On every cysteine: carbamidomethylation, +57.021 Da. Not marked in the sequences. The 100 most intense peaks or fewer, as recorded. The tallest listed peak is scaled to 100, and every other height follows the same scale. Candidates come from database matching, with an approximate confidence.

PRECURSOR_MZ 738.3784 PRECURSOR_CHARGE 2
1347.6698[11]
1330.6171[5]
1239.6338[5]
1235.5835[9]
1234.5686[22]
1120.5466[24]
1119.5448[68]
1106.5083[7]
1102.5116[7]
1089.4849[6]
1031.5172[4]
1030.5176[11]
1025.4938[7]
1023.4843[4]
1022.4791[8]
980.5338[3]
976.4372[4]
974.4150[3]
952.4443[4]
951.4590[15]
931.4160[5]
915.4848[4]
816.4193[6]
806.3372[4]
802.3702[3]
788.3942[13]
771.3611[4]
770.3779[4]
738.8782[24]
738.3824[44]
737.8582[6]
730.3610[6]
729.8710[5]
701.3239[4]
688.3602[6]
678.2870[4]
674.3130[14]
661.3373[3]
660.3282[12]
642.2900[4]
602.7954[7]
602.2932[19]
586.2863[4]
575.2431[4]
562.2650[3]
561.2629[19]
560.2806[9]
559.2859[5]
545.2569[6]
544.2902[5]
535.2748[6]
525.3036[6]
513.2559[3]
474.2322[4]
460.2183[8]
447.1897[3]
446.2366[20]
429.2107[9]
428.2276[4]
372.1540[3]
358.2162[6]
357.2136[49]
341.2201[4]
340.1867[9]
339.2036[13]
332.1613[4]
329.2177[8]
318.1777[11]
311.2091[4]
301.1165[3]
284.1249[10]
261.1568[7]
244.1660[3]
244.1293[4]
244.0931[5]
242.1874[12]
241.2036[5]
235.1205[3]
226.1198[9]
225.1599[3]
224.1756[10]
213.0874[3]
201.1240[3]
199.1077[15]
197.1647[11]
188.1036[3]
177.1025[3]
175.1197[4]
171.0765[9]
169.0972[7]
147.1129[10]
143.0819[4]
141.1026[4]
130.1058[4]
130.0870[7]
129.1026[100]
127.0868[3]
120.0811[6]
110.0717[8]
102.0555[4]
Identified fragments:
- 147.1129: y1+
- 261.1568: y2+
- 318.1777: y3+
- 446.2366: y4+
- 561.2629: y5+
- 660.3282: y6+
- 788.3942: y7+
- 951.4590: y8+
- 1022.4791: y9+
- 1119.5448: y10+
- 560.2806: y10++
- 1234.5686: y11+
- 1347.6698: y12+
- 242.1874: b2+
- 357.2136: b3+
- 525.3036: b5+
- 688.3602: b6+
- 816.4193: b7+
- 915.4848: b8+
- 1030.5176: b9+
- 129.1026: y1-H2O+
- 130.0870: y1-NH3+
- 244.1293: y2-NH3+
- 428.2276: y4-H2O+
- 429.2107: y4-NH3+
- 770.3779: y7-H2O+
- 771.3611: y7-NH3+
- 1102.5116: y10-NH3+
- 1330.6171: y12-NH3+
- 224.1756: b2-H2O+
- 225.1599: b2-NH3+
- 339.2036: b3-H2O+
- 340.1867: b3-NH3+
- 329.2177: a3+
- 729.8710: precursor-NH3++
- 738.3824: precursor++
- 141.1026: PA-CO internal
- 169.0972: PA internal
- 213.0874: DP internal
- 244.0931: DQ internal
- 284.1249: DPA internal
- 301.1165: DQG internal
- 332.1613: PAY internal
- 447.1897: DPAY internal
- 460.2183: PAYQ internal
- 559.2859: PAYQV internal
- 674.3130: PAYQVD internal
- 130.1058: y1-H2O+ 13C
- 358.2162: b3+ 13C
- 562.2650: y5+ 13C
- 661.3373: y6+ 13C
- 738.8782: precursor++ 13C
- 1023.4843: y9+ 13C
- 1031.5172: b9+ 13C
- 1120.5466: y10+ 13C
Candidate: KLDPAYQVDQGNK, probability 99%
Mods: none
Calculated mass: 1474.7416 Da
Precursor error: +0.4 ppm
Cleavages seen: 12 of 12
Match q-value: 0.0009
Order not fixed by the main ion series: none

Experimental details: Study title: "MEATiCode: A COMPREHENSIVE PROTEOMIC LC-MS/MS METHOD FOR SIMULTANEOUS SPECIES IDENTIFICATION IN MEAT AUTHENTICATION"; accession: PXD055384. Conditions of this sample: extract: ammonium bicarbonate protein extract, tryptic digest. The peptides result from digestion with trypsin. Instrument: Q Exactive (fragmentation by HCD).